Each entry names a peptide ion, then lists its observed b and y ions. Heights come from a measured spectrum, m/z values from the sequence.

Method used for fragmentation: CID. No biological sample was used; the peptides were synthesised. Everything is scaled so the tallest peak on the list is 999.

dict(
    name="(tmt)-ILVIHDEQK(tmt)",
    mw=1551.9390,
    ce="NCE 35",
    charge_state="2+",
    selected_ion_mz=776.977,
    ms2=[(343.254, 360, "b1"), (376.276, 609, "y1"), (443.235, 40, "y5++"), (456.338, 679, "b2"), (460.792, 30, "b6++"), (499.777, 50, "y6++"), (504.334, 250, "y2"), (549.311, 40, "y7++"), (555.407, 999, "b3"), (589.343, 20, "b8++"), (605.853, 260, "y8++"), (633.377, 899, "y3"), (668.491, 859, "b4"), (748.404, 559, "y4"), (805.550, 190, "b5"), (885.463, 919, "y5"), (920.577, 799, "b6"), (998.547, 729, "y6"), (1049.619, 170, "b7"), (1097.615, 360, "y7"), (1177.678, 290, "b8"), (1210.699, 460, "y8")]
)

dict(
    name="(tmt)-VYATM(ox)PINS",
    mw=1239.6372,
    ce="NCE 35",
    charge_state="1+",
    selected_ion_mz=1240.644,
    ms2=[(430.230, 60, "y4"), (492.302, 170, "b2"), (563.339, 270, "b3"), (577.265, 20, "y5"), (664.387, 460, "b4"), (749.350, 20, "y7"), (811.422, 999, "b5"), (908.475, 30, "b6"), (912.413, 140, "y8"), (1021.559, 370, "b7"), (1135.602, 519, "b8")]
)

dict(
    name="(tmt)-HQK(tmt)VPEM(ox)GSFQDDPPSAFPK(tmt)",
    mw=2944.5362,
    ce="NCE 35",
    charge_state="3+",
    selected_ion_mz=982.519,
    ms2=[(367.229, 34, "b1"), (376.276, 79, "y1"), (426.776, 34, "b3++"), (473.328, 227, "y2"), (476.311, 68, "b4++"), (486.789, 136, "y7++"), (495.288, 23, "b2"), (524.837, 34, "b5++"), (589.358, 79, "b6++"), (620.397, 68, "y3"), (662.876, 114, "b7++"), (691.434, 68, "y4"), (734.903, 34, "b9++"), (778.466, 102, "y5"), (782.896, 23, "y12++"), (808.437, 79, "b10++"), (811.407, 23, "y13++"), (852.546, 102, "b3"), (872.466, 114, "b11++"), (875.519, 193, "y6"), (929.980, 488, "b12++"), (949.446, 159, "y15++"), (951.614, 363, "b4"), (972.572, 999, "y7"), (987.493, 114, "b13++"), (997.972, 45, "y16++"), (1036.020, 57, "b14++"), (1047.506, 11, "y17++"), (1048.667, 11, "b5"), (1087.599, 136, "y8"), (1128.062, 23, "b16++"), (1163.581, 45, "b17++"), (1177.709, 34, "b6"), (1202.625, 34, "y9"), (1226.135, 23, "y18++"), (1237.115, 125, "b18++"), (1285.641, 11, "b19++"), (1290.164, 23, "y19++"), (1330.684, 11, "y10"), (1973.979, 45, "b13"), (1994.937, 23, "y16")]
)

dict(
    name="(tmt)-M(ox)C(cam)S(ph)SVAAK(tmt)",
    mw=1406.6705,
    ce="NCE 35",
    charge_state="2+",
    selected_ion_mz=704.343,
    ms2=[(309.213, 30, "y4++"), (376.276, 979, "y1"), (377.206, 400, "b1"), (436.228, 10, "y6++"), (447.313, 819, "y2"), (516.243, 490, "y7++"), (518.350, 999, "y3"), (537.236, 200, "b2"), (617.418, 380, "y4"), (704.235, 20, "b3"), (791.267, 50, "b4"), (871.449, 110, "y6"), (890.335, 370, "b5"), (961.372, 360, "b6"), (1031.479, 130, "y7"), (1032.409, 430, "b7")]
)

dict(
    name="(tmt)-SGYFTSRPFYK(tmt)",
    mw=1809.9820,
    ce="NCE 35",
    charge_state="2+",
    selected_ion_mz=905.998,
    ms2=[(317.202, 60, "b1"), (374.224, 80, "b2"), (376.276, 190, "y1"), (513.800, 20, "y6++"), (514.772, 30, "b7++"), (537.287, 230, "b3"), (539.339, 150, "y2"), (564.324, 20, "y7++"), (636.832, 60, "b9++"), (637.858, 30, "y8++"), (684.355, 200, "b4"), (686.407, 40, "y3"), (718.364, 120, "b10++"), (719.390, 100, "y9++"), (747.901, 60, "y10++"), (783.460, 999, "y4"), (785.403, 170, "b5"), (872.435, 100, "b6"), (939.561, 70, "y5"), (1026.593, 150, "y6"), (1028.536, 460, "b7"), (1127.641, 200, "y7"), (1272.657, 70, "b9"), (1274.709, 230, "y8"), (1435.721, 160, "b10"), (1437.773, 90, "y9"), (1494.794, 150, "y10")]
)

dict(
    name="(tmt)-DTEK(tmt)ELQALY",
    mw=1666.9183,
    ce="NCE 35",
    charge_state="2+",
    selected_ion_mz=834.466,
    ms2=[(345.197, 40, "b1"), (531.298, 70, "b5++"), (575.287, 40, "b3"), (587.840, 70, "b6++"), (651.869, 350, "b7++"), (687.387, 619, "b8++"), (743.930, 999, "b9++"), (932.545, 10, "b4"), (1061.588, 30, "b5"), (1093.646, 40, "y7"), (1174.672, 40, "b6"), (1302.731, 10, "b7"), (1323.736, 30, "y9")]
)

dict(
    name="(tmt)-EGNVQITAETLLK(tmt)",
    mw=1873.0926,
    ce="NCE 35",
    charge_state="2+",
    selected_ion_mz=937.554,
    ms2=[(359.213, 241, "b1"), (376.276, 999, "y1"), (416.234, 138, "b2"), (489.360, 482, "y2"), (502.813, 69, "y7++"), (530.277, 517, "b3"), (559.355, 69, "y8++"), (602.444, 241, "y3"), (629.346, 379, "b4"), (672.919, 103, "y10++"), (703.492, 517, "y4"), (729.940, 103, "y11++"), (757.404, 930, "b5"), (758.451, 138, "y12++"), (832.534, 448, "y5"), (870.488, 861, "b6"), (903.571, 482, "y6"), (971.536, 344, "b7"), (1004.619, 723, "y7"), (1042.573, 138, "b8"), (1117.703, 792, "y8"), (1171.616, 379, "b9"), (1245.762, 517, "y9"), (1272.663, 172, "b10"), (1344.830, 138, "y10"), (1385.747, 207, "b11"), (1458.873, 138, "y11"), (1498.831, 310, "b12"), (1515.894, 103, "y12")]
)

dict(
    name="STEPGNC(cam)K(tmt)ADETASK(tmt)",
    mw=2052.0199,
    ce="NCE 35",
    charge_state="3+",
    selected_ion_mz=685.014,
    ms2=[(376.276, 111, "y1"), (463.308, 500, "y2"), (534.345, 333, "y3"), (552.271, 55, "b8++"), (587.790, 55, "b9++"), (635.393, 333, "y4"), (645.303, 166, "b10++"), (654.382, 166, "y8++"), (709.825, 166, "b11++"), (734.398, 166, "y9++"), (746.277, 55, "b7"), (760.348, 166, "b12++"), (764.435, 222, "y5"), (791.419, 111, "y10++"), (795.867, 277, "b13++"), (819.930, 111, "y11++"), (839.383, 55, "b14++"), (868.456, 999, "y12++"), (879.462, 111, "y6"), (950.499, 111, "y7")]
)

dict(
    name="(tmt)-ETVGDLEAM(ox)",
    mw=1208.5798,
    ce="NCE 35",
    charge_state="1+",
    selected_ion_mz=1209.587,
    ms2=[(359.213, 30, "b1"), (460.260, 60, "b2"), (559.329, 120, "b3"), (616.350, 50, "b4"), (731.377, 999, "b5"), (844.461, 270, "b6"), (851.382, 30, "y8"), (973.504, 799, "b7"), (1044.541, 709, "b8")]
)